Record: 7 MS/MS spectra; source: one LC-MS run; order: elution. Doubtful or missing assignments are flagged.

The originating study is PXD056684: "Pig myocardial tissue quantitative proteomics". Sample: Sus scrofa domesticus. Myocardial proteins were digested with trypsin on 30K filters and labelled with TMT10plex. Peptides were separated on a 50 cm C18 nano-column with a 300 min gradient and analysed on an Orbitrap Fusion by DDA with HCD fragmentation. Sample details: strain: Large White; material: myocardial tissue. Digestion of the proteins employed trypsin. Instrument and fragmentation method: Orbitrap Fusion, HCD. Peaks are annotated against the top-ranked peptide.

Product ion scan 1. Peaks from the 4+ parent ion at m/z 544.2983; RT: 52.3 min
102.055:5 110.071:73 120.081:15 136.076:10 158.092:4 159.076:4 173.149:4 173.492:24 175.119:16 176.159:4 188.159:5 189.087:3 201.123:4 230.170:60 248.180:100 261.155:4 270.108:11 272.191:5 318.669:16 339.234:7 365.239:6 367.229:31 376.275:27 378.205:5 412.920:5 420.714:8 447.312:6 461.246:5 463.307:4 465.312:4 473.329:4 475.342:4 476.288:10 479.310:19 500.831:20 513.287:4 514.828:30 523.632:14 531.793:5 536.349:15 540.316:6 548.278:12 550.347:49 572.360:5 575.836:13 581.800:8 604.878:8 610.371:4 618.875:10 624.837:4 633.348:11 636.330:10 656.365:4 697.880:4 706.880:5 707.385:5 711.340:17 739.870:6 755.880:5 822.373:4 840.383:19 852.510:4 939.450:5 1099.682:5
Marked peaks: 110.071 immonium H, 230.170 whole tag, 840.383 y7, 711.340 y6, 175.119 y1, 548.278 y5, 136.076 immonium Y, 102.055 immonium E, 939.450 y8, 461.246 y4, 158.092 y1-NH3, 822.373 y7-H2O
Peptide matches:
- [+229.1629]-ARGITINAAHVEYSTANR picked at isotope +1: 90%

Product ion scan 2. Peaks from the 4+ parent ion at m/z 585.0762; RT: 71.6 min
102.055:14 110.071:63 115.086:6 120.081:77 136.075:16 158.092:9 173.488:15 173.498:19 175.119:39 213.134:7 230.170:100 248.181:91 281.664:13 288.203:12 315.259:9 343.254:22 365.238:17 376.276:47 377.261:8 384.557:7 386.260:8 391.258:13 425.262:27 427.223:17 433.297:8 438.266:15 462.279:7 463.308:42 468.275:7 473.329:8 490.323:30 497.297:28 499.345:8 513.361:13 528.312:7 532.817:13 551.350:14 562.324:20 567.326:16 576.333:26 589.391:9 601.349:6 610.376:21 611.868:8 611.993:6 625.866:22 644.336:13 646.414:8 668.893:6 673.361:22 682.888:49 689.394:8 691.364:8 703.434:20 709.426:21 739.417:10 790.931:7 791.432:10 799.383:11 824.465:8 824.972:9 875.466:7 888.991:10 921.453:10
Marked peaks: 230.170 whole tag, 120.081 immonium F, 110.071 immonium H, 682.888 b8^2+, 376.276 y1, 463.308 y2, 497.297 b4^2+, 576.333 b6^2+, 625.866 b7^2+, 610.376 y3, 567.326 b6-H2O^2+, 102.055 immonium E, 391.258 b2^2+, 532.817 b5^2+, 739.417 y4, 791.432 b10-NH3^2+, 790.931 b10-H2O^2+, 384.557 b6^3+
Peptide matches:
- [+229.1629]-K[+229.1629]H[+57.0215]PDASVNFSEFSK[+229.1629]: 75%
- [+229.1629]-IFVGGIK[+229.1629]EDTQEHHLR: 5%
- other: 20%

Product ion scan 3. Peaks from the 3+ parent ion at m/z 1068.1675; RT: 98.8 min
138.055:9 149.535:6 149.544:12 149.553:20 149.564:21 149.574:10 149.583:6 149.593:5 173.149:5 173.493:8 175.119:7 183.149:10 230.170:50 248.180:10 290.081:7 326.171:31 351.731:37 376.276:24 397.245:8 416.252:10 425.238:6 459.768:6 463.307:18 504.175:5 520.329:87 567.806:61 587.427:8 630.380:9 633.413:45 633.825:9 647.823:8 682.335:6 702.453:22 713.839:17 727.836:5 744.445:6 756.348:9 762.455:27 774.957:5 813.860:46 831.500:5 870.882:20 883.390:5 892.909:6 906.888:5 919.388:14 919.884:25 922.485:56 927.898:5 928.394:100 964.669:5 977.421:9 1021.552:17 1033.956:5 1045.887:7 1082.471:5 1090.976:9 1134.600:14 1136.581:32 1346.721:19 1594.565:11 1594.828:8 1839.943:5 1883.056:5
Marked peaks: 928.394 b12^2+, 520.329 y3, 567.806 b6^2+, 922.485 y6, 230.170 whole tag, 813.860 b10^2+, 633.413 y4, 351.731 b2^2+, 1136.581 y8, 326.171 DPI internal, 762.455 y5, 919.884 b12-NH3^2+, 376.276 y1, 702.453 b2, 870.882 b11^2+, 1346.721 y10, 463.307 y2, 1021.552 y7, 919.388 b12-H2O^2+, 1134.600 b6, 416.252 b3^2+, 1090.976 b15^2+, 756.348 b9^2+, 587.427 b1, 647.823 b7^2+, 290.081 C[+57.0215]E internal, 744.445 y5-H2O, 425.238 PIDV internal, 459.768 b4^2+, 1082.471 b15-NH3^2+, 727.836 b8^2+, 504.175 DVC[+57.0215]E internal, 831.500 b3
Peptide matches:
- [+229.1629]-K[+229.1629]DESTDC[+57.0215]C[+57.0215]GDNDPIDVC[+57.0215]EIGSK[+229.1629] picked at isotope +1: 99%

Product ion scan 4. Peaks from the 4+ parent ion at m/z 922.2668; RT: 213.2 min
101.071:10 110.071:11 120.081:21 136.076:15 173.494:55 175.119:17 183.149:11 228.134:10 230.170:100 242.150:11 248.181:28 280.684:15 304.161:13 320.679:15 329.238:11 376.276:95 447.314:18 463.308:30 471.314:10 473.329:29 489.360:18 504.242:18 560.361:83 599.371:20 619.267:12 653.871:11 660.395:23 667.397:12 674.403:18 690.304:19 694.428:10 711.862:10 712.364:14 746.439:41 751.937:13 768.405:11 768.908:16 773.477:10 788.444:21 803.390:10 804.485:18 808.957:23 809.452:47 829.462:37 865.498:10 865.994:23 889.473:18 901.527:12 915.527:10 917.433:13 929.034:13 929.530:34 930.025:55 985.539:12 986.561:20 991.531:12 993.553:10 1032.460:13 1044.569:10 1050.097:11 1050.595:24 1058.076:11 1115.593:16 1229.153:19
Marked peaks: 230.170 whole tag, 376.276 y1, 560.361 y3, 930.025 b13^2+ 13C2, 746.439 b4, 929.530 b13^2+ 13C, 463.308 y2, 120.081 immonium F, 788.444 y5, 599.371 b3, 1229.153 b19^2+, 674.403 y4, 1115.593 b16^2+, 280.684 y3^2+, 929.034 b13^2+, 901.527 y6, 1058.076 b15^2+, 101.071 immonium Q, 228.134 GLG internal, 993.553 b14^2+, 471.314 b2, 1044.569 b8
Peptide matches:
- [+229.1629]-LQQFPGGSVDLQK[+229.1629]EEN[+0.9840]GLGILTLNNPSK[+229.1629] picked at isotope +1: 90%

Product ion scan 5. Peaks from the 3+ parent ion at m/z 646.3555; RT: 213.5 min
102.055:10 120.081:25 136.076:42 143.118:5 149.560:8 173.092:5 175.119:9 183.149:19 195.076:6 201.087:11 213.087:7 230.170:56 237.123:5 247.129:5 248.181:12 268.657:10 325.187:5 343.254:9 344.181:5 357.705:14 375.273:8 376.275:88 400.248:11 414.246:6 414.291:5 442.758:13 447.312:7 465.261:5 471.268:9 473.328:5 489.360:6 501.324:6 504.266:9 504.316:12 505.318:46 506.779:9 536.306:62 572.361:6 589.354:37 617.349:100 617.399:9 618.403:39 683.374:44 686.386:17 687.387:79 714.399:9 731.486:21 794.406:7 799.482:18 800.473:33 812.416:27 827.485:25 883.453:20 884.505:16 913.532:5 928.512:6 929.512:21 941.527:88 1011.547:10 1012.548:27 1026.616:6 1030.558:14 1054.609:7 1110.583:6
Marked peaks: 617.349 b3, 376.275 y1, 941.527 b7, 536.306 y2, 230.170 whole tag, 683.374 y3, 136.076 immonium Y, 589.354 a3, 812.416 y4, 120.081 immonium F, 827.485 b5, 883.453 y5, 884.505 b6, 201.087 AE internal, 102.055 immonium E, 268.657 y2^2+, 504.266 b2, 714.399 b4, 794.406 y4-H2O, 1054.609 b8, 1110.583 y8, 1026.616 a8, 325.187 PIGG internal, 913.532 a7, 173.092 AE-CO internal
Peptide matches:
- [+229.1629]-E[-18.0106]YLPIGGLAEFC[+57.0215]K[+229.1629]: 85%
- other: 15%

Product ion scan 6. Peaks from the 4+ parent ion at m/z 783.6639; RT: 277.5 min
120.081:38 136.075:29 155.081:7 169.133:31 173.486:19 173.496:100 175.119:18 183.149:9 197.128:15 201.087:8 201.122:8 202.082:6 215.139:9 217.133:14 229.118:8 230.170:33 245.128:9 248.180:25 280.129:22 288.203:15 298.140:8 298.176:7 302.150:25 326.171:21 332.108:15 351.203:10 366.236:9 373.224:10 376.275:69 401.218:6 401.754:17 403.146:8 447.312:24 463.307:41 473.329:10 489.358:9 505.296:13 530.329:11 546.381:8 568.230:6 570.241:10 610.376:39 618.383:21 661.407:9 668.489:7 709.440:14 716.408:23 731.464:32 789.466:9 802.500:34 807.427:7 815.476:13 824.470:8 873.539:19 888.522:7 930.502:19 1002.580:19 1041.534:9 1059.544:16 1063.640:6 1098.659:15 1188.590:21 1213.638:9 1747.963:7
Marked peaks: 376.275 y1, 463.307 y2, 610.376 y3, 120.081 immonium F, 802.500 b5, 230.170 whole tag, 731.464 b4, 302.150 PFG internal, 326.171 DIP internal, 618.383 b3, 873.539 b6, 1002.580 b7, 332.108 TDD internal, 709.440 y4, 505.296 b2, 824.470 y5, 403.146 ATDD internal, 807.427 y13^2+, 401.218 PFGV internal
Peptide matches:
- [+229.1629]-QFLLAAEATDDIPFGVTSNSDVFSK[+229.1629] picked at isotope +1: 99%

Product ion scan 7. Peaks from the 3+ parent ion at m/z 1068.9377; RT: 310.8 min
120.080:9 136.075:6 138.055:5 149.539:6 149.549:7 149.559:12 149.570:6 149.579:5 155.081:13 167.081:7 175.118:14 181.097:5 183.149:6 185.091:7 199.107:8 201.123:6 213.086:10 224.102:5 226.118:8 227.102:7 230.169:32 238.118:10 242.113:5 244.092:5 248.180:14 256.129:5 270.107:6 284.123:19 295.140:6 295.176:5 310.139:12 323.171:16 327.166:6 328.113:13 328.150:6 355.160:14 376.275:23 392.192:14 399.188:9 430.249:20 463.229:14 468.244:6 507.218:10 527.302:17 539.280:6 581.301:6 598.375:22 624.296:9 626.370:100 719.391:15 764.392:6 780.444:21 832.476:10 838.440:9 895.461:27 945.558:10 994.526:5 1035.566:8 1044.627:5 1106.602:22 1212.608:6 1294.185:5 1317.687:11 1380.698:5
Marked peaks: 230.169 whole tag, 719.391 b5, 175.118 y1, 945.558 b7, 832.476 b6, 120.080 immonium F, 1044.627 b8
Peptide matches:
- [+229.1629]-FGGIDILVNNASAISLTNTLETPTK[+229.1629]R picked at isotope +1: 55%
- other: 45%